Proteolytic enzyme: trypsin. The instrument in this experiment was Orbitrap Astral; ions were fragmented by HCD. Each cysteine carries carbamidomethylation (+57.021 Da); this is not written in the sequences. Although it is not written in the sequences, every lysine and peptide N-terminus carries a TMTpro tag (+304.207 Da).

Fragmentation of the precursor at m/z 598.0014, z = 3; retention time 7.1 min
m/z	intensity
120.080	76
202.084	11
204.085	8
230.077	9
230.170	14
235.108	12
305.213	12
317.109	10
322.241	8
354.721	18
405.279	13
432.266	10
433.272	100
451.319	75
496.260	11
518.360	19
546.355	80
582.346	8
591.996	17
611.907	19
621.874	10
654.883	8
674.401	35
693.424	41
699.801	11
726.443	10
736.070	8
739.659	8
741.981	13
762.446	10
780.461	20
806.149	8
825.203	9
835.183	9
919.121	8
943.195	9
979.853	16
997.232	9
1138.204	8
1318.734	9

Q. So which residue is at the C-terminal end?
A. It is lysine (K).

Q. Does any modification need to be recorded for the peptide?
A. No modification to report.

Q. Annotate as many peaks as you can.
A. 451.319 = y1, 726.443 = y3, 433.272 = b1, 546.355 = b2, 693.424 = b3, 780.461 = b4, 762.446 = b4-H2O, 405.279 = a1, 518.360 = a2, 591.996 = p-H2O+++, 230.077 = int ND, 235.108 = int FS, 317.109 = int SND, 120.080 = immonium F, 305.213 = cleaved tag

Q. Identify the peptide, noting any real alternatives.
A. {"QIFSNDGQFK": "99%"}

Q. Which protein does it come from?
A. Tripartite motif-containing protein 2 (TRIM2, Q9C040), residues 511 to 520.